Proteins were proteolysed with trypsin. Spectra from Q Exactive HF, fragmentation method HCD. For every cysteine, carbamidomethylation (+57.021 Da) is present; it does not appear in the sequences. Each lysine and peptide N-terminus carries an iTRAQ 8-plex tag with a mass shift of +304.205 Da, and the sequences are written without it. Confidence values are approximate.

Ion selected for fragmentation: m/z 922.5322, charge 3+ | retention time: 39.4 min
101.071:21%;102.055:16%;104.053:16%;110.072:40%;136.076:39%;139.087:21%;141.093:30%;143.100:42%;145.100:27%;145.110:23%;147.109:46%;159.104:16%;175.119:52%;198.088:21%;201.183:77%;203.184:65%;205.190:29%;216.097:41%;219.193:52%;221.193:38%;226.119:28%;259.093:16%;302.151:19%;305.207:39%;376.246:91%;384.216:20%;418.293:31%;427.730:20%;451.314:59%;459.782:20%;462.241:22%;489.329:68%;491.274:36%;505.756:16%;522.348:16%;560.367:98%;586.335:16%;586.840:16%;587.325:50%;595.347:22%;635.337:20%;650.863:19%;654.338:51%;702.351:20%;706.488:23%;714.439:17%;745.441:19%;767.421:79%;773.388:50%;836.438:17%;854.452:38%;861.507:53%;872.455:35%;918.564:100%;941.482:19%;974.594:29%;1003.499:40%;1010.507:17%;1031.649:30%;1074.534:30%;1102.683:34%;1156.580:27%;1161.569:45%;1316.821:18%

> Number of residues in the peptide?
Residues: 20.

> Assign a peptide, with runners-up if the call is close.
- AIAPGFINTEMTLAIPDKVR: confident

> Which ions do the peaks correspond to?
175.119 = y1, 706.488 = y3, 918.564 = y5, 459.782 = y5^2, 1031.649 = y6, 1102.683 = y7, 1316.821 = y9, 376.246 = b1, 489.329 = b2, 560.367 = b3, 714.439 = b5, 861.507 = b6, 974.594 = b7, 226.119 = int(APG), 302.151 = int(PGF), 102.055 = E immonium, 104.053 = M immonium

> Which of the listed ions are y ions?
y1, y3, y5, y6, y7 and y9.

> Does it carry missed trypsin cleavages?
1 in total, after K18.

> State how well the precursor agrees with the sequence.
The expected m/z is 922.5330, making the error -0.8 ppm.